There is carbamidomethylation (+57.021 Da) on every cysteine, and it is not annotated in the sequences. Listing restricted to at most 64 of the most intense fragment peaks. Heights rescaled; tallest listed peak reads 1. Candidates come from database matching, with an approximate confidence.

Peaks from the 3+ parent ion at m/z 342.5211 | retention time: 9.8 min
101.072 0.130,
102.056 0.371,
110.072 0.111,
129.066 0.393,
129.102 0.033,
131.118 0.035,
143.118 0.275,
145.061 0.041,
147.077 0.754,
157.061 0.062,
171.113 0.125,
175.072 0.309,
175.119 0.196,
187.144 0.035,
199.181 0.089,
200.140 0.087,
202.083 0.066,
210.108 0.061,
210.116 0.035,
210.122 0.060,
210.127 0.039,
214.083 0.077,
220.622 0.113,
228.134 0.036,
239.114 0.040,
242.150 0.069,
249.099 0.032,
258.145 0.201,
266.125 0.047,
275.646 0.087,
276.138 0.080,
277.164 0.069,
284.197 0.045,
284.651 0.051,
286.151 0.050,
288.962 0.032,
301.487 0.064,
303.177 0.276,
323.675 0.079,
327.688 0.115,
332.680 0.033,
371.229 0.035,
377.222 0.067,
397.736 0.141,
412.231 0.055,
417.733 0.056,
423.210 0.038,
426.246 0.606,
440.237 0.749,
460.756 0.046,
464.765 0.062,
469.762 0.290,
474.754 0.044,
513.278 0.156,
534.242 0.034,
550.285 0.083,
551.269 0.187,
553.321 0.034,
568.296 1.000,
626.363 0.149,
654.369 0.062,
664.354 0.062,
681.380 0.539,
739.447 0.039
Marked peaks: 101.072 is Q immonium, 110.072 is H immonium, 143.118 is int GL-CO, 145.061 is int SG, 147.077 is a2, 157.061 is b2-H2O, 171.113 is int GL, 175.072 is b2, 175.119 is y1, 214.083 is b3-H2O, 220.622 is y3^2, 242.150 is int IQ, 258.145 is int SGL, 266.125 is int QH, 276.138 is y4-NH3^2, 284.197 is int GLI, 284.651 is y4^2, 286.151 is y2-NH3, 303.177 is y2, 332.680 is y5-NH3^2, 371.229 is int SGLI, 397.736 is y6^2, 417.733 is y7-NH3^2, 423.210 is y3-NH3, 426.246 is y7^2, 440.237 is y3, 460.756 is y8-H2O^2, 469.762 is y8^2, 513.278 is p^2, 550.285 is y4-H2O, 551.269 is y4-NH3, 568.296 is y4, 664.354 is y5-NH3, 681.380 is y5
Candidates, best first:
1. SSGLIQHQR | very strong
Precursor mass error: +0.1 ppm; Intensity explained: 75%; Bonds covered: 8 of 8; Neutral mass: 1024.541 Da; Stretches of unproven order: none

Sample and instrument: Organism of origin: Homo sapiens. Experimental condition: strain: U2OS; material: cells; method: Q Exactive HF; fraction: F3. The digesting enzyme was trypsin. The fragments were produced by HCD.